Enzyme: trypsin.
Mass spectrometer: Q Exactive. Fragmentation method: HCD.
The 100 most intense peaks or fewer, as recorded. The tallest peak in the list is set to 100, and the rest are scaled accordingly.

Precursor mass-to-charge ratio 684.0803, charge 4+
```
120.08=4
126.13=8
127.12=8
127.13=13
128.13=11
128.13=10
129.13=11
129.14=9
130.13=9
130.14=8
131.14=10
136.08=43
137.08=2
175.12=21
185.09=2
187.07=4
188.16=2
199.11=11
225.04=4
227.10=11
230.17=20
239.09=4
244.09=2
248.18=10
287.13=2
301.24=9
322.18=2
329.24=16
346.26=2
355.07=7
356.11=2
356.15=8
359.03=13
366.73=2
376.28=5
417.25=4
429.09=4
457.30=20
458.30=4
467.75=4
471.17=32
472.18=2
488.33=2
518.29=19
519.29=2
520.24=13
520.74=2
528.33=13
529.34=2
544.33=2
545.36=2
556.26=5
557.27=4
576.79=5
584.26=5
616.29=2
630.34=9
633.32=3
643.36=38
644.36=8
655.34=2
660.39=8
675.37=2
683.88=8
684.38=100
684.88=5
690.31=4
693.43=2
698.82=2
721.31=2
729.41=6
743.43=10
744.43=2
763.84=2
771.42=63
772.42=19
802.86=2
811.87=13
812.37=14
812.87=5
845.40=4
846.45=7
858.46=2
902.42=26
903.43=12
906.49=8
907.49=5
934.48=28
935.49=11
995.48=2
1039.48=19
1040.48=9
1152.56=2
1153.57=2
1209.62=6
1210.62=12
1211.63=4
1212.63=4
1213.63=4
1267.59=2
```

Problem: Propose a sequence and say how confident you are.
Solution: [TMT6plex]-VQADQYIPEEDIHGEM[Oxidation]DTIER
How sure: high

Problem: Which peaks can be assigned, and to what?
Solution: 771.42 is b5, 136.08 is Y immonium, 643.36 is b4, 471.17 is internal PEED, 934.48 is b6, 902.42 is y8-CH4SO, 175.12 is y1, 230.17 is intact tag, 457.30 is b2, 772.42 is b5 iso1, 518.29 is y4, 1039.48 is y9-CH4SO, 329.24 is b1, 127.13 is reporter, 520.24 is internal DQYI, 528.33 is b3, 903.43 is y8-CH4SO iso1, 129.13 is reporter, 227.10 is internal PE, 935.49 is b6 iso1, 199.11 is internal PE-CO, 128.13 is reporter, 128.13 is reporter, 743.43 is a5, 131.14 is reporter, 130.13 is reporter, 301.24 is a1, 129.14 is reporter, 1040.48 is y9-CH4SO iso1, 356.15 is internal PEE, 127.12 is reporter, 906.49 is a6, 130.14 is reporter, 644.36 is b4 iso1, 126.13 is reporter, 907.49 is a6 iso1, 584.26 is internal PEEDI, 845.40 is y7-CH4SO, 458.30 is b2 iso1, 417.25 is y3, 187.07 is internal AD, 633.32 is y5, 472.18 is internal PEED iso1, 721.31 is internal PEEDIH, 744.43 is a5 iso1, 1267.59 is y11-CH4SO, 1152.56 is y10-CH4SO, 519.29 is y4 iso1, 137.08 is Y immonium iso1, 1153.57 is y10-CH4SO iso1, 529.34 is b3 iso1, 244.09 is internal DQ, 616.29 is y5-NH3, 287.13 is y2-NH3

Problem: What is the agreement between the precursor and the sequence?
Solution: Calc. m/z 684.0773, error +4.3 ppm.

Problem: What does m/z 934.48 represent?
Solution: m/z 934.48 is labelled b6, which refers to the first 6 residues (VQADQY), charge 1+.

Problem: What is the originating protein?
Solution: MICAL-like protein 1 (MICALL1, Q8N3F8), residues 673 to 693.

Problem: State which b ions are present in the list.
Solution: b1, b2, b3, b4, b5 and b6.